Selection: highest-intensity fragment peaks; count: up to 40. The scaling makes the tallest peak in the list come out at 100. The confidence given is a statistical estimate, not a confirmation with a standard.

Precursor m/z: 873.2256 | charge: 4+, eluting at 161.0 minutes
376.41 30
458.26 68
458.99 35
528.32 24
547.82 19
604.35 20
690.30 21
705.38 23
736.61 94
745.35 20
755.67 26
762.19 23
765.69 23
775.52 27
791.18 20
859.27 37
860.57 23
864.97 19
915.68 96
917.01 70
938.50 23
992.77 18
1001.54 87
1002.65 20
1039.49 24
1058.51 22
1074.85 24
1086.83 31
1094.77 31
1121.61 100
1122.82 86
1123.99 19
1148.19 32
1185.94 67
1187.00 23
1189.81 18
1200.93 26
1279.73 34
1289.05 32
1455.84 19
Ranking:
  (tmt)-ALTGSFEGEPGTLGTQVQSVLSGEPLTDLK(tmt) (0.60)
  anything else (0.40)
Annotated peaks: b(9)+ (1121.61) | y(6)+ (915.68) | y(17)++ (1001.54) | y(1)+ (376.41) | y(4)+ (705.38) | y(3)+ (604.35)

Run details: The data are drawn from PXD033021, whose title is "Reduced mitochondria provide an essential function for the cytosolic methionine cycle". Sample: Paratrimastix pyriformis. The peptides result from digestion with trypsin. Instrument: Orbitrap Fusion; fragmentation: CID. Fragments were measured at unit resolution, so match them within 0.5 m/z.